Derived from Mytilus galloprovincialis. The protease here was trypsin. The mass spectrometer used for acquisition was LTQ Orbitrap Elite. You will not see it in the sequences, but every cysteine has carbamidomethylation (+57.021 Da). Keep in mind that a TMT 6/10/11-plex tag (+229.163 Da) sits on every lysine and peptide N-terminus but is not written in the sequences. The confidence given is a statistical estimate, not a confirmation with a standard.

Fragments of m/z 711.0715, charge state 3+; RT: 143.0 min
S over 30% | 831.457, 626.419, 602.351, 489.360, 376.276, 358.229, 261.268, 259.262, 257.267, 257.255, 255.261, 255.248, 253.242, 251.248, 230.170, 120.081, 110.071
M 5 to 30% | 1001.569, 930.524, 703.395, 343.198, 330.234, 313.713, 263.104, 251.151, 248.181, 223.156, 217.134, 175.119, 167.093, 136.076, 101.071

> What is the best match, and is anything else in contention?
QPFTQVAFDEIHLK
How sure: near certain, 99%
Also possible: none

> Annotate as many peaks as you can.
101.071: immonium Q; 110.071: immonium H; 120.081: immonium F; 223.156: IH-CO internal; 230.170: tag ion; 251.151: IH internal; 263.104: FD internal; 313.713: y3++; 330.234: a1; 358.229: b1; 376.276: y1; 489.360: y2; 602.351: b3; 626.419: y3; 703.395: b4; 831.457: b5; 930.524: b6; 1001.569: b7

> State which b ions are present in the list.
b1, b3, b4, b5, b6 and b7.

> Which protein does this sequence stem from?
Solute carrier family 26, member 5 (MGAL_10B073175, A0A8B6BRP8), residues 53 to 66; the same sequence is also encoded elsewhere (other genes: 1).

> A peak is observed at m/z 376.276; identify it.
m/z 376.276 is identified as y1, representing the last residue (K), charge 1+.